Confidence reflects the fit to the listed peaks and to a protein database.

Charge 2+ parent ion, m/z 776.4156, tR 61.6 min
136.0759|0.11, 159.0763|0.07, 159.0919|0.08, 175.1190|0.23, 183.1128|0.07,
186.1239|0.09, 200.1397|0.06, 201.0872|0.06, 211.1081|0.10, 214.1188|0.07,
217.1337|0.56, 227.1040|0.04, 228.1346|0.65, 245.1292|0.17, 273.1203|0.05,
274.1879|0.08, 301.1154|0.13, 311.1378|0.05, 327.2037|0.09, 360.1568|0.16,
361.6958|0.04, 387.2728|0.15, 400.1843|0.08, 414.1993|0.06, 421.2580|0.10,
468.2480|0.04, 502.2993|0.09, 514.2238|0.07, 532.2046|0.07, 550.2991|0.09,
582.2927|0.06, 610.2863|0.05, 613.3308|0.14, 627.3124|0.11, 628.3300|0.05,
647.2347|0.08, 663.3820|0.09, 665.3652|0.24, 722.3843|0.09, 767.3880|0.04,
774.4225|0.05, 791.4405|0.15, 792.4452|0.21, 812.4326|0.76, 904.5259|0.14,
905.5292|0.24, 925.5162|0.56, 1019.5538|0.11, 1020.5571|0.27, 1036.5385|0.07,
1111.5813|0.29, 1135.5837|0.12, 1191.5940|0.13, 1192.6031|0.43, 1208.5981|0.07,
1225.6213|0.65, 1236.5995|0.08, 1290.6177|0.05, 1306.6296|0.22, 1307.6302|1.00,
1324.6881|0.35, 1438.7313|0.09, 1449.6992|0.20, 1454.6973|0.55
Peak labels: 175.1190: y1 +R, 274.1879: y2 +V, 387.2728: y3 +L, 502.2993: y4 +D, 665.3652: y5 +Y, 812.4326: y6 +F, 925.5162: y7 +I, 1111.5813: y8 +E(+57.02), 1225.6213: y9 +N, 1324.6881: y10 +V, 1438.7313: y11 +N, 228.1346: b2 +IN, 327.2037: b3 +V, 627.3124: b5 +NE(+57.02), 1208.5981: y9-NH3, 211.1081: b2-NH3, 610.2863: b5-NH3, 722.3843: b6-H2O, 200.1397: a2, 186.1239: int. NV-CO, 214.1188: int. NV, 273.1203: int. NE(+57.02)-CO, 301.1154: int. NE(+57.02), 311.1378: int. FY, 400.1843: int. VNE(+57.02), 414.1993: int. NE(+57.02)I, 514.2238: int. NVNE(+57.02), 136.0759: imm(Y)
Putative peptide: INVNE(+57.02)IFYDLVR - 90%
Modified residues: carbamidomethylation on E5; Error: +4.7 ppm; Intensity explained: 47%; Bonds covered: 11 of 11; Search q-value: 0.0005; Precursor neutral mass: 1550.817 Da; Residues the ladder does not order: none

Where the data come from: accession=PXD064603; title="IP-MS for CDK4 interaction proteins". Sampled organism(s): Homo sapiens. Flag immunoprecipitation-mass spectrometry was used to find proteins that interact with CDK4, seeking deubiquitinases that control CDK4 stability. HEK-293T cells were transfected with Flag-tagged CDK4 or an empty Flag vector and the anti-Flag pull-downs were compared. Recorded for this sample: strain: HEK-293T; material: cells; genotype: Flag empty vector; treatment: anti-Flag immunoprecipitation; time: 48 h after transfection; extract: Flag M2-agarose pull-down, SDS-PAGE. The protein sample was treated with trypsin for digestion. Fragmentation: HCD; instrument: Orbitrap Fusion Lumos.